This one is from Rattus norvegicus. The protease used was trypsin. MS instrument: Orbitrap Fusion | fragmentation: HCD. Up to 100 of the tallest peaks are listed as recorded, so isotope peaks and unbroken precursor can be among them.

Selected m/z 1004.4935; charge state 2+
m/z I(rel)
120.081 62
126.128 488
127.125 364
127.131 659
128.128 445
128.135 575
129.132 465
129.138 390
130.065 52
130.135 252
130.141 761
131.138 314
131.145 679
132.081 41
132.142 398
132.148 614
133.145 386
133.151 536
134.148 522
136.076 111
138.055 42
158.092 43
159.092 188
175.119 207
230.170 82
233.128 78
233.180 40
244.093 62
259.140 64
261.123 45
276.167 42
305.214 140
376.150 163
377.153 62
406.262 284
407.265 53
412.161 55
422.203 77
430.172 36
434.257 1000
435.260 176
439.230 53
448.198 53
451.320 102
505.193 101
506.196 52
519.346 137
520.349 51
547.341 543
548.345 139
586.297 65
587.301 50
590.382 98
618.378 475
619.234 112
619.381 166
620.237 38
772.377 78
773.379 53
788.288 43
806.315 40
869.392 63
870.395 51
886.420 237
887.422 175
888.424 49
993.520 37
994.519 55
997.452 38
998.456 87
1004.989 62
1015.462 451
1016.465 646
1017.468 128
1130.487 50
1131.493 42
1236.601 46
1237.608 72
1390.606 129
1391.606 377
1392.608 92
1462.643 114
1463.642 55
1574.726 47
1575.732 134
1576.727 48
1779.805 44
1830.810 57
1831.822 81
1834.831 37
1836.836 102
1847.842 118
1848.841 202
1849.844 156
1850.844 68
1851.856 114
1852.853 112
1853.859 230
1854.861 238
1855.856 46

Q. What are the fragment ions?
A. 120.081: imm. F | 126.128: reporter ion | 127.125: reporter ion | 127.131: reporter ion | 128.128: reporter ion | 128.135: reporter ion | 129.132: reporter ion | 129.138: reporter ion | 130.135: reporter ion | 130.141: reporter ion | 131.138: reporter ion | 131.145: reporter ion | 132.142: reporter ion | 132.148: reporter ion | 133.145: reporter ion | 133.151: reporter ion | 134.148: reporter ion | 136.076: imm. Y | 158.092: y1-NH3 | 159.092: imm. W | 175.119: y1 | 233.128: PY-CO internal | 244.093: EN internal | 259.140: y2-NH3 | 261.123: PY internal | 276.167: y2 | 305.214: cleaved tag | 376.150: PYD internal | 377.153: PYD internal 13C | 406.262: a1 | 407.265: a1 13C | 412.161: ENW-H2O internal | 422.203: y3-NH3 | 430.172: ENW internal | 434.257: b1 | 435.260: b1 13C | 439.230: y3 | 448.198: NWF internal | 505.193: PYDE internal | 506.196: PYDE internal 13C | 519.346: a2 | 520.349: a2 13C | 547.341: b2 | 548.345: b2 13C | 586.297: y4 | 587.301: y4 13C | 590.382: a3 | 618.378: b3 | 619.234: PYDEN internal | 619.381: b3 13C | 620.237: PYDEN internal 13C | 772.377: y5 | 773.379: y5 13C | 869.392: y6-NH3 | 870.395: y6-NH3 13C | 886.420: y6 | 887.422: y6 13C | 888.424: y6 13C2 | 993.520: b6 | 997.452: y7-H2O | 1015.462: y7 | 1130.487: y8 | 1131.493: y8 13C | 1236.601: b8 | 1390.606: y10 | 1574.726: y12

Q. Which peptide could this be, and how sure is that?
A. [TMTpro]-ELAPYDENWFYTR
Probability correct: 0.99

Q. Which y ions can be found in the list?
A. y1, y2, y3, y4, y5, y6, y7, y8, y10 and y12.

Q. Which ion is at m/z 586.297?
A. At m/z 586.297: y4, corresponding to the last 4 residues (FYTR), charge 1+.

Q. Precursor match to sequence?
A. Error in ppm: +1.3 (calculated m/z 1004.4922).